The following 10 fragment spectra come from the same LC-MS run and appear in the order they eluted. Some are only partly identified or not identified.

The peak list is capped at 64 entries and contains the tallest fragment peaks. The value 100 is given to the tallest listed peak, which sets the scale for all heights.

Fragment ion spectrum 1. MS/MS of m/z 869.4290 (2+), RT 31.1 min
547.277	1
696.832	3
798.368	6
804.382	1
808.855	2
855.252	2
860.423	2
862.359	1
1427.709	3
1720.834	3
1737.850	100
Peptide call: YFTTYKENGPYNLK
Chance of being right: 0.60
Runners-up: -
What each peak is:
b6: 804.382
p-H2O²⁺: 860.423
y12: 1427.709
p: 1737.850

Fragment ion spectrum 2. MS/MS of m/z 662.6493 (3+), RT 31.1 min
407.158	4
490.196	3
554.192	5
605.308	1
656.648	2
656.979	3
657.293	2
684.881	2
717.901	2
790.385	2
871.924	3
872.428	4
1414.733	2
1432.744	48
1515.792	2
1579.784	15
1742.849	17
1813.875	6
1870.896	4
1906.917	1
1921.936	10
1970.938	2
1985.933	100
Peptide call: DGAYM[Oxidation]PSIDDKVKDIM[Oxidation]R
Chance of being right: 0.90
Runners-up: -
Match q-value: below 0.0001
Stretches of unproven order: P6-R17
What each peak is:
b4: 407.158
b5-CH4SO: 490.196
b5: 554.192
p-H2O³⁺: 656.648
p-NH3³⁺: 656.979
y13²⁺: 790.385
y14²⁺: 871.924
y14²⁺ iso1: 872.428
y12-H2O: 1414.733
y12: 1432.744
y13: 1579.784
y14: 1742.849
y15: 1813.875
y16: 1870.896
p: 1985.933

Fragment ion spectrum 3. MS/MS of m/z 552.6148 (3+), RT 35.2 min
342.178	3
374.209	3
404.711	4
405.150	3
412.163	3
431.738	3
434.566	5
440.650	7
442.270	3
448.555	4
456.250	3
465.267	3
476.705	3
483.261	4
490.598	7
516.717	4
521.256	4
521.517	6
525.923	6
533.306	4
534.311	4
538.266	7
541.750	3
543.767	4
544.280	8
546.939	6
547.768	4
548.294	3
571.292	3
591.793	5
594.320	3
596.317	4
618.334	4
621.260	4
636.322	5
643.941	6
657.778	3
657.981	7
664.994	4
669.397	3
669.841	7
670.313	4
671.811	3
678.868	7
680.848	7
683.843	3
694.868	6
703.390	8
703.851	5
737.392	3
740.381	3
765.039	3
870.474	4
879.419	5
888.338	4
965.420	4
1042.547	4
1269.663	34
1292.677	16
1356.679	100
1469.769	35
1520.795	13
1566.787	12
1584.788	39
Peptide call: ADLSGM[Oxidation]SGAKDLFISK
Chance of being right: 0.60
Runners-up: -
What each peak is:
y14³⁺: 490.598
b11-NH3²⁺: 516.717
y10²⁺: 533.306
p-NH3³⁺: 546.939
y13-H2O²⁺: 669.841
y12: 1269.663
y13: 1356.679
y14: 1469.769
y15-CH4SO: 1520.795
y15-H2O: 1566.787
y15: 1584.788

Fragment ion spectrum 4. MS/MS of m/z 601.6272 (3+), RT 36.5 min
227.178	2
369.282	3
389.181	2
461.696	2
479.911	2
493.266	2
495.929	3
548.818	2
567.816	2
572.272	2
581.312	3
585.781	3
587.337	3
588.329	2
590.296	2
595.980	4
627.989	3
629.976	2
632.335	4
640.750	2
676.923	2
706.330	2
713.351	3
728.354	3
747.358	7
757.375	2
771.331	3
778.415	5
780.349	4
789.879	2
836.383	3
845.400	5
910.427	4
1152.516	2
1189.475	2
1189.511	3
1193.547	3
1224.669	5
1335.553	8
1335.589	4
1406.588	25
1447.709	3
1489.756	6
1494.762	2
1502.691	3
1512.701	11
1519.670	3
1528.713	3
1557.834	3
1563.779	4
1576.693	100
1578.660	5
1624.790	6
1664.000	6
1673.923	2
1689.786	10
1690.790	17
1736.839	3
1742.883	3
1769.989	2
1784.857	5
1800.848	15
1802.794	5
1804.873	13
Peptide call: LIGLAM[Oxidation]DYYDGGKDQK
Chance of being right: 0.99
Runners-up: -
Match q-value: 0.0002
Stretches of unproven order: M6-Y8, G11-D14, Q15-K16
What each peak is:
b2: 227.178
y6: 632.335
y7: 747.358
y14-NH3²⁺: 780.349
y15-H2O²⁺: 836.383
y15²⁺: 845.400
y8: 910.427
y11: 1335.553
y12: 1406.588
y14-CH4SO: 1512.701
y13: 1519.670
b14: 1528.713
y14: 1576.693
y15: 1689.786
y15 iso1: 1690.790

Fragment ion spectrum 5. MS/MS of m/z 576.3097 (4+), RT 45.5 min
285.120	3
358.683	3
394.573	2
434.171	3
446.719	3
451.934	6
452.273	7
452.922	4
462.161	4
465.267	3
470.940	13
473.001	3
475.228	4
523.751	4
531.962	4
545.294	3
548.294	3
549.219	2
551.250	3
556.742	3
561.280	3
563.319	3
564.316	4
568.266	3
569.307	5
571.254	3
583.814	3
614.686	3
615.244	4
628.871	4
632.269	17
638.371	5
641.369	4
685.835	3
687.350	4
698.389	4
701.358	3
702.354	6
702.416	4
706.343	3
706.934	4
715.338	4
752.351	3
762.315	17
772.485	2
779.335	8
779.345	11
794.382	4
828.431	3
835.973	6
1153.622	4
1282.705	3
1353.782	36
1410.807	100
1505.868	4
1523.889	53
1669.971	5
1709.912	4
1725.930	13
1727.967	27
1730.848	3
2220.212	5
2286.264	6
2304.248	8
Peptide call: M[Oxidation]AENLGFLGPLKNQAADQIKK
Chance of being right: 0.90
Runners-up: -
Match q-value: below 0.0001
Stretches of unproven order: M1-N4, L11-N13, Q14-A15, A16-K21
What each peak is:
a4: 434.171
y12³⁺: 451.934
y12³⁺ iso1: 452.273
b4: 462.161
y13³⁺: 470.940
y10-H2O²⁺: 563.319
b6-NH3: 615.244
y11²⁺: 628.871
b6: 632.269
b13²⁺: 701.358
y6: 702.416
b7-CH4SO: 715.338
b7-NH3: 762.315
b7: 779.335
y15²⁺: 835.973
y12: 1353.782
y13: 1410.807
y14-H2O: 1505.868
y14: 1523.889
y16: 1727.967

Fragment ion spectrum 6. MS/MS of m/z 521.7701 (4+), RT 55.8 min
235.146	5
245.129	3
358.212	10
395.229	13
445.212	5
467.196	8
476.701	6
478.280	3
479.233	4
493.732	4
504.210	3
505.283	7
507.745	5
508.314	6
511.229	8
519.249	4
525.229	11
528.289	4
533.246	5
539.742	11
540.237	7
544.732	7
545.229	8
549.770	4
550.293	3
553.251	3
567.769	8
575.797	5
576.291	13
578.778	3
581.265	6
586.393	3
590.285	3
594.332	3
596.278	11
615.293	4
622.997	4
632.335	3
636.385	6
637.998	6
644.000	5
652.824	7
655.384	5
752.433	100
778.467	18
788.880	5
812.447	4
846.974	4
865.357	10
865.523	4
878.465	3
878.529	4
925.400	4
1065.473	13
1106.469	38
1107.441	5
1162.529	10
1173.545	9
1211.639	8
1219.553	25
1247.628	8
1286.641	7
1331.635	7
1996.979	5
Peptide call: GPSSEAM[Oxidation]HVGHLIPFIFTK
Chance of being right: 0.99
Runners-up: -
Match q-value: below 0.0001
Stretches of unproven order: G1-P2, E5-H8, V9-H11, F17-K19
What each peak is:
PF internal: 245.129
IPF internal: 358.212
y3: 395.229
PFIF internal: 505.283
y4: 508.314
b11-H2O²⁺: 544.732
b11-H2O²⁺ iso1: 545.229
y11²⁺: 636.385
y17³⁺: 644.000
y5: 655.384
y6: 752.433
b15²⁺: 788.880
y7: 865.523
y15²⁺: 878.465
b11: 1106.469
b12: 1219.553

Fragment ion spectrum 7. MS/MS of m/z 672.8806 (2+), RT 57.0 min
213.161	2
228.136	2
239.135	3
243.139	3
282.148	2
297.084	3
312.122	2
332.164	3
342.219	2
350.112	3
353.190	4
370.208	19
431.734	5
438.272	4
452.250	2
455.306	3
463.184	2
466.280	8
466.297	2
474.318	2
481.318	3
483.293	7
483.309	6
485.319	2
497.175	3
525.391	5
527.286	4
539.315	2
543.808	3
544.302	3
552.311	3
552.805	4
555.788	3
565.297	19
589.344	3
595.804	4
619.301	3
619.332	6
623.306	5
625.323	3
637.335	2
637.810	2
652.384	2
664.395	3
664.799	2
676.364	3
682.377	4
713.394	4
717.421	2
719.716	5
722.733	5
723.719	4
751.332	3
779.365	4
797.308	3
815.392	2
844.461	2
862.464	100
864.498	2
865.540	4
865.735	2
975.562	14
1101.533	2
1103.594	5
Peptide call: GAIQIPTVSFSPK
Chance of being right: 0.90
Runners-up: -
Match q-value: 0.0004
Stretches of unproven order: G1-I3, P6-V8, S9-K13
What each peak is:
b4: 370.208
y8²⁺: 431.734
b5: 483.293
y10²⁺: 552.311
y5: 565.297
y8-H2O: 844.461
y8: 862.464
y9: 975.562
y10: 1103.594

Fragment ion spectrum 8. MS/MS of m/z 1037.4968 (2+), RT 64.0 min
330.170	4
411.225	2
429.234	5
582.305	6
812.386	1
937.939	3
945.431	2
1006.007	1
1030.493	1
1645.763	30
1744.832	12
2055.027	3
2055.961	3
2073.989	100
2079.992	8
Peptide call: TVEVPM[Oxidation]M[Oxidation]TLDLETPYFR
Chance of being right: 0.90
Runners-up: -
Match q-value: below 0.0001
Stretches of unproven order: T1-E3, P5-L11, E12-T13, P14-R17
What each peak is:
b3: 330.170
b4-H2O: 411.225
b4: 429.234
y4: 582.305
y6: 812.386
y13: 1645.763
y14: 1744.832
p: 2073.989

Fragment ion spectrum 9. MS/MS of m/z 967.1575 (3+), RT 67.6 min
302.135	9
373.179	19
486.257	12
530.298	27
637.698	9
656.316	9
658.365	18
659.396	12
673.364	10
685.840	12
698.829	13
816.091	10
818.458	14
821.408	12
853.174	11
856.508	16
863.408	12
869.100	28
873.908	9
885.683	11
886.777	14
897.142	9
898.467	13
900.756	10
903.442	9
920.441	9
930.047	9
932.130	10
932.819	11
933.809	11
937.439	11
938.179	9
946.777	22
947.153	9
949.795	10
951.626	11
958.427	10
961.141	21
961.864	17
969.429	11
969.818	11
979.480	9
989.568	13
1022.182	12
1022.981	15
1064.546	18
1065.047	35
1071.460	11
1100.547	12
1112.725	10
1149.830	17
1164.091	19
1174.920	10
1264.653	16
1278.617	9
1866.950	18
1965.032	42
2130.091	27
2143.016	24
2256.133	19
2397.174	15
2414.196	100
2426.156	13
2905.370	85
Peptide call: VSDAISAQYPVVDHEFDAVVVGAGGAGLR
Chance of being right: 0.90
Runners-up: -
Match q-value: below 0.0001
Stretches of unproven order: V1-D3, P10-D17, A18-V19, G22-A23, G24-R29
What each peak is:
b3: 302.135
b4: 373.179
b5: 486.257
y6: 530.298
y8: 658.365
y10: 856.508
b17²⁺: 937.439
p-H2O³⁺: 961.141
y21²⁺: 1064.546
y21²⁺ iso1: 1065.047
y23²⁺: 1164.091
y20: 1965.032
b20: 2143.016
y22: 2256.133
y24-NH3: 2397.174
y24: 2414.196

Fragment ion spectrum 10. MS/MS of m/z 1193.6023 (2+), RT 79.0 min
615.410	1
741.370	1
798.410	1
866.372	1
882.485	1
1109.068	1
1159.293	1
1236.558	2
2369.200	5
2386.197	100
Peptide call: TADGGFM[Oxidation]AVGAIEPQFYELLIK
Chance of being right: 0.60
Runners-up: -
What each peak is:
y5: 615.410
b9: 866.372
b13: 1236.558
p: 2386.197

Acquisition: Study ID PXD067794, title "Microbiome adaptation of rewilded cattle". The sample is from Bos taurus. The study examines the gut microbiome of a herd of rewilded cattle foraging on forest plants, grasses and seaweeds, using metagenomics, metaproteomics and plant DNA sequencing. Faecal samples from one collection period were analysed by metaproteomics to see which forages are digested and how microbial functions look. Sample details: material: feces; setting: rewilded free-ranging herd, forest and coastal foraging; extract: microbial cell protein, in-gel tryptic digest. Digest: trypsin. The instrument in this experiment was timsTOF Pro.